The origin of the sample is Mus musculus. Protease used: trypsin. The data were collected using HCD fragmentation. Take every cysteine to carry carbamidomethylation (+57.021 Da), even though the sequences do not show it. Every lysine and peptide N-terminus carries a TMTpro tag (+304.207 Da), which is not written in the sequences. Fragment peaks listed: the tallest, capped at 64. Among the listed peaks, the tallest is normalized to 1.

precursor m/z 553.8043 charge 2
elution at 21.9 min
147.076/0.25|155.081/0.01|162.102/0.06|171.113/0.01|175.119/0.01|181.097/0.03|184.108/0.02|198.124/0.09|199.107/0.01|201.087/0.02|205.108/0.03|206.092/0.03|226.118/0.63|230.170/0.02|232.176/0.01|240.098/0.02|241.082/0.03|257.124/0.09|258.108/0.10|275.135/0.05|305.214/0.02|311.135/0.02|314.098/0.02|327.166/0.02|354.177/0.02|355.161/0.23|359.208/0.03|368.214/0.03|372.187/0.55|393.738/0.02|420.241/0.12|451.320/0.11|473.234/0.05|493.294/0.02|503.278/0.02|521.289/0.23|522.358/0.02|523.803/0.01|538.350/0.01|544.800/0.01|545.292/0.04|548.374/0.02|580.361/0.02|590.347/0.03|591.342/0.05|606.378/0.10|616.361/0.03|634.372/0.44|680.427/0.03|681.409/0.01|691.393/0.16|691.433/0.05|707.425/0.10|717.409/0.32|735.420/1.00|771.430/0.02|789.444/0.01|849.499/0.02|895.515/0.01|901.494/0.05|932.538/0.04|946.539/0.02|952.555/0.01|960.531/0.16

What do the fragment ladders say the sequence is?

At charge 2+, a precursor m/z of 553.8043 gives a neutral mass of 1105.594 Da.

y series from the C-terminal end, starting value H2O + H+ (19.018):
y1 147.076: +128.058 = Q
y2 275.135: +128.059 = Q
y3 372.187: +97.052 = P
y4 473.234: +101.047 = T
The last y ion falls 633.37 short of MH+, which corresponds to a gap that this step does not resolve

b series, reading in from the N-terminus, initial value a proton (1.007):
b1 420.241: +419.234 = D with the terminal +304.21
b2 521.289: +101.048 = T
b3 634.372: +113.083 = L/I
b4 735.420: +101.048 = T
b6 960.531: +225.111 = possibly P + Q
Remaining mass between the last b ion and MH+ - H2O: 128.06 = Q

Match = DTITPQQ, mass (calc.) = 1105.594 Da. The ladders do not distinguish L from I.

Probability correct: 99%
Peak identities: 147.076 y1; 275.135 y2; 372.187 y3; 473.234 y4; 420.241 b1; 521.289 b2; 634.372 b3; 735.420 b4; 960.531 b6; 257.124 y2-H2O; 258.108 y2-NH3; 354.177 y3-H2O; 355.161 y3-NH3; 503.278 b2-H2O; 616.361 b3-H2O; 717.409 b4-H2O; 493.294 a2; 606.378 a3; 707.425 a4; 932.538 a6; 544.800 precursor-H2O²⁺; 545.292 precursor-NH3²⁺; 171.113 internal TP-CO; 181.097 internal TP-H2O; 198.124 internal PQ-CO; 199.107 internal TP; 226.118 internal PQ; 327.166 internal TPQ; 305.214 intact tag